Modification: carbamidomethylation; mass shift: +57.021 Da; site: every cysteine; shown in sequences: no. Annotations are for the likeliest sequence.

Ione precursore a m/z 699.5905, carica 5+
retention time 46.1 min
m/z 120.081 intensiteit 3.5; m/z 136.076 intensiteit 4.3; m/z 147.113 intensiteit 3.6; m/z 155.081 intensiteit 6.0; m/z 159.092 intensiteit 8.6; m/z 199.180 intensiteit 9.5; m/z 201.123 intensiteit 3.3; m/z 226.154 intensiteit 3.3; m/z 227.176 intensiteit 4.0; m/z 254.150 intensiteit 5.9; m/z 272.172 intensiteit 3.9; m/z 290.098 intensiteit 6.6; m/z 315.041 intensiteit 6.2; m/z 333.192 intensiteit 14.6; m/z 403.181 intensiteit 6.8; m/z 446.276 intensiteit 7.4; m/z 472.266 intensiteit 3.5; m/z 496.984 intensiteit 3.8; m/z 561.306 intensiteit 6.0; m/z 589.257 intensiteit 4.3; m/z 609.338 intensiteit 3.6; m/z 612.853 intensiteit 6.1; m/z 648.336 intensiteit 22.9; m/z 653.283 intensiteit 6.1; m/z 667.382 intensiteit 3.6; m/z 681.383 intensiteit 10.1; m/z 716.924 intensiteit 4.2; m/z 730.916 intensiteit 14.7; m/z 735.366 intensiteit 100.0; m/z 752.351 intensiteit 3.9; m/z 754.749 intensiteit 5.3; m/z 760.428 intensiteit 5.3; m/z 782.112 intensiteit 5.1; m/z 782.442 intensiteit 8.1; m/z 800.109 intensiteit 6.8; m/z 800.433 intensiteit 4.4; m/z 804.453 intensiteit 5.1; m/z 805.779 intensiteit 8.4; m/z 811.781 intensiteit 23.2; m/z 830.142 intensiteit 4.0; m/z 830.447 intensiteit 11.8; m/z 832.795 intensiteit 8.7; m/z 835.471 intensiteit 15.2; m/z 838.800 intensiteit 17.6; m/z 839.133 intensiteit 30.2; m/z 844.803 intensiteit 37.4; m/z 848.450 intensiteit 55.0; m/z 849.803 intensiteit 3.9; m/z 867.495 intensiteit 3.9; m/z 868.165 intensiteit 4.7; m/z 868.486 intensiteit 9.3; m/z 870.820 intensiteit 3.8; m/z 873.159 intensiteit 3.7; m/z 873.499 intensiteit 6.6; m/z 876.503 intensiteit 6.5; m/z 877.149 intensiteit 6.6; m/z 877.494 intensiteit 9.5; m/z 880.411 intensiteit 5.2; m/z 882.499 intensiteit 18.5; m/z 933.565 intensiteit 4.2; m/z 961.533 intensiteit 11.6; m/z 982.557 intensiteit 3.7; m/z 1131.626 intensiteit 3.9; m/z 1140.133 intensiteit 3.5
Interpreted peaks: 147.11 y1 +K | 333.19 y2 +W | 446.28 y3 +L | 561.31 y4 +D | 648.34 y5 +S | 735.37 y6 +S | 848.45 y7 +L | 961.53 y8 +L | 612.85 b9++ | 681.38 b10++ +H | 730.92 b11++ +V | 804.45 b12++ +F | 868.49 b13++ +Q | 1140.13 b18++ | 760.43 b18+++ | 811.78 b20+++ +PG | 844.80 b21+++ +V | 882.50 b22+++ +L | 830.45 y7-H2O | 472.27 y8-H2O++ | 1131.63 b18-NH3++ | 272.17 a2 | 155.08 PG internal | 199.18 LL-CO internal | 201.12 LS internal | 227.18 LL internal | 254.15 PGV internal | 290.10 SSD internal | 403.18 LSSD internal | 120.08 imm. F | 136.08 imm. Y | 159.09 imm. W
Proposed sequence: LWKRLVHYQHVFQKVQTSPGVLLSSDLWK picked at isotope +1 (confidence 90%)
Mods: none; Elemental formula: C165H254N44O40; Calculated mass: 3491.9194 Da; Matched intensity: 67%; Cleavages seen: 15 of 28; Organism: Homo sapiens; Neutral mass: 3492.916 Da (M+1 peak); Stretches of unproven order: L1-Q9, K14-S18, P19-G20

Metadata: Source species: Homo sapiens. Digestion: trypsin. Dissociation method: HCD.